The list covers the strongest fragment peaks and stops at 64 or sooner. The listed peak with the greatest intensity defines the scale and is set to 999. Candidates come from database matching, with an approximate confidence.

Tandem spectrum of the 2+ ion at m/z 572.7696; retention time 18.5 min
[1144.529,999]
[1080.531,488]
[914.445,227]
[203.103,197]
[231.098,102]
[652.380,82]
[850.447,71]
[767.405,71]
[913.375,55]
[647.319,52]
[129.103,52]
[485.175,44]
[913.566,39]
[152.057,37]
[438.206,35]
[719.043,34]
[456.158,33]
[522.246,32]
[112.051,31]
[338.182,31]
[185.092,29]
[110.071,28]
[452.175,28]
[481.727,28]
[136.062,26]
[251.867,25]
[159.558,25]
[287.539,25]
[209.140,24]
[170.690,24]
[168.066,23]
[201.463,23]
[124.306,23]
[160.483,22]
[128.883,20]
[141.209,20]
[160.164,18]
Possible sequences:
1) TEM(ox)DSVKRY (99%)
PTMs: oxidation on M3 | Monoisotopic mass: 1143.5230 Da | Bonds covered: 5 of 8 | Protein: Epiplakin (EPPK1, P58107) | Precursor neutral mass: 1143.525 Da
Peak annotations: parent+ at 1144.529; y7+ at 914.445; a2+ at 203.103; b2+ at 231.098; y5+ at 652.380; y7-CH4SO+ at 850.447; y6+ at 767.405; y8++ at 522.246; y2+ at 338.182

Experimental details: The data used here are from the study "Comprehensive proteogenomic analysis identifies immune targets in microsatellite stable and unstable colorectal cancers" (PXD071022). The sample was obtained from Homo sapiens. No enzymatic digestion preceded the measurement of these peptides. Spectrometer: Orbitrap Ascend.